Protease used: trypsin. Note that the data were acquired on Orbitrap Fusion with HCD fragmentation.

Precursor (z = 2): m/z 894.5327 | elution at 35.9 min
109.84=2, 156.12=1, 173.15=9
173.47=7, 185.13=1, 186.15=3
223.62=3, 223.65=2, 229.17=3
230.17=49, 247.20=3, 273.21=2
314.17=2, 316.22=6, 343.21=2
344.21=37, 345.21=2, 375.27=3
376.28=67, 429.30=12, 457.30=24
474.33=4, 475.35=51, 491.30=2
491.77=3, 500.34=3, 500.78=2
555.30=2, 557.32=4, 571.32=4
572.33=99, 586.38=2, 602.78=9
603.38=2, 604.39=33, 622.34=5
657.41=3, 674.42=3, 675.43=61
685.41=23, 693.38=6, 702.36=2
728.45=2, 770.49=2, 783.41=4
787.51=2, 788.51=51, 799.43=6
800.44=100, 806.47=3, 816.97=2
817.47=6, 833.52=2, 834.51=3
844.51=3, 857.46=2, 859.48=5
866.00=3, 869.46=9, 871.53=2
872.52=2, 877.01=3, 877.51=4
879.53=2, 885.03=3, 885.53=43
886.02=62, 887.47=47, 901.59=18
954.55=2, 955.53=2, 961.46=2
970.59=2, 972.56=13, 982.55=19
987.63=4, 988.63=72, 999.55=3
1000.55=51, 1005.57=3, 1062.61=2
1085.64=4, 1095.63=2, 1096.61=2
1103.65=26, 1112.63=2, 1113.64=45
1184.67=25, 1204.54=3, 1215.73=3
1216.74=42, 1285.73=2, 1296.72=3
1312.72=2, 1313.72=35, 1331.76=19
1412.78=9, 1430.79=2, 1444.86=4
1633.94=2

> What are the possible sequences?
(tmt)-NLDLDSIIAEVK(tmt)
ID confidence: very strong, 99%

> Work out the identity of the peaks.
185.13: int IA; 230.17: cleaved tag; 314.17: int IAE; 316.22: a1+; 344.21: b1+; 376.28: y1+; 429.30: a2+; 457.30: b2+; 475.35: y2+; 555.30: b3-NH3+; 572.33: b3+; 586.38: y3-H2O+; 604.39: y3+; 657.41: y4-H2O+; 675.43: y4+; 685.41: b4+; 783.41: b5-NH3+; 788.51: y5+; 800.44: b5+; 859.48: a6+; 869.46: b6-H2O+; 885.53: precursor-H2O++; 886.02: precursor-NH3++; 887.47: b6+; 901.59: y6+; 972.56: a7+; 982.55: b7-H2O+; 988.63: y7+; 1000.55: b7+; 1085.64: y8-H2O+; 1095.63: b8-H2O+; 1096.61: b8-NH3+; 1103.65: y8+; 1113.64: b8+; 1184.67: b9+; 1216.74: y9+; 1285.73: a10+; 1313.72: b10+; 1331.76: y10+; 1412.78: b11+; 1444.86: y11+

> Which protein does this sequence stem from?
Keratin, type II cytoskeletal 5 (KRT5, P13647, Homo sapiens), residues 332 to 343 (shared; other genes: 3).